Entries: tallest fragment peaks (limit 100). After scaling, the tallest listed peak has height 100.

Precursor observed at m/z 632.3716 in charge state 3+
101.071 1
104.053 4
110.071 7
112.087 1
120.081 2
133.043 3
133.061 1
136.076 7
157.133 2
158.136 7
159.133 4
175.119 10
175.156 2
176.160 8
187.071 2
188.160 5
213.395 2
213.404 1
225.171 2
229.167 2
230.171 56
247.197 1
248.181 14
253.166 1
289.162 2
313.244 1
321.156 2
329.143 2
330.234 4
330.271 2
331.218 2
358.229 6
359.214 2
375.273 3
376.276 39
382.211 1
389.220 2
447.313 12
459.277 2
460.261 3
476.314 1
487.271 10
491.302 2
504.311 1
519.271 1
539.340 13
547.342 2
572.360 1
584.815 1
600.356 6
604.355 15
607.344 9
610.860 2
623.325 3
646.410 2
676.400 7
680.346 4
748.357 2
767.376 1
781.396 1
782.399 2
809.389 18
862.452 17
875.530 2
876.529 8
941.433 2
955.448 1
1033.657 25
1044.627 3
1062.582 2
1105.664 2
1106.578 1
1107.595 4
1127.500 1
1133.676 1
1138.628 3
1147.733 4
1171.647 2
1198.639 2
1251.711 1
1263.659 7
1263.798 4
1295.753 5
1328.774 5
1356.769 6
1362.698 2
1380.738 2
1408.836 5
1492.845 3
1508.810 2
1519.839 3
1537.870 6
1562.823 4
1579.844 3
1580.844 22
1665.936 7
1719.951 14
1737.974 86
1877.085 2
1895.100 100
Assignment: (tmt)-QEIFDK(tmt)HYK(tmt) [0.99]
Formula: C80[13C]12H142N17[15N]3O22
Theoretical neutral mass: 1894.0921 Da
Precursor mass error: +0.4 ppm
Explained intensity: 47%
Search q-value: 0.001
Source protein: Isocitrate dehydrogenase [NADP], mitochondrial (IDH2, P48735)
Protein's organism: Homo sapiens
Precursor neutral mass: 1894.093 Da
Cleavage: one end was not made by the enzyme
Peak identities: 1895.100 -> p | 230.171 -> cleaved tag | 376.276 -> y1 | 1033.657 -> y4 | 862.452 -> b5 | 539.340 -> y2 | 487.271 -> b2 | 136.076 -> Y immonium | 676.400 -> y3 | 110.071 -> H immonium | 1537.870 -> y8 | 600.356 -> b3 | 1356.769 -> b7 | 358.229 -> b1 | 1408.836 -> y7 | 1295.753 -> y6 | 1328.774 -> a7 | 330.234 -> a1 | 1519.839 -> b8 | 120.081 -> F immonium | 459.277 -> a2 | 572.360 -> a3 | 101.071 -> Q immonium

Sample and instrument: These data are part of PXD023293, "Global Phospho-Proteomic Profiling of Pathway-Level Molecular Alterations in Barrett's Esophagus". Taxonomy: Homo sapiens. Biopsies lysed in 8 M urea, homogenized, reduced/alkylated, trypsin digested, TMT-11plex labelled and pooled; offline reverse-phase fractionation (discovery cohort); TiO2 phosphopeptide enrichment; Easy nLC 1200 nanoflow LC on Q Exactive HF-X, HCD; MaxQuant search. Proteolysis: trypsin. The instrument was Q Exactive HF-X. Peaks come from MaxQuant's processed lists, in which most multiply charged fragments are given as 1+.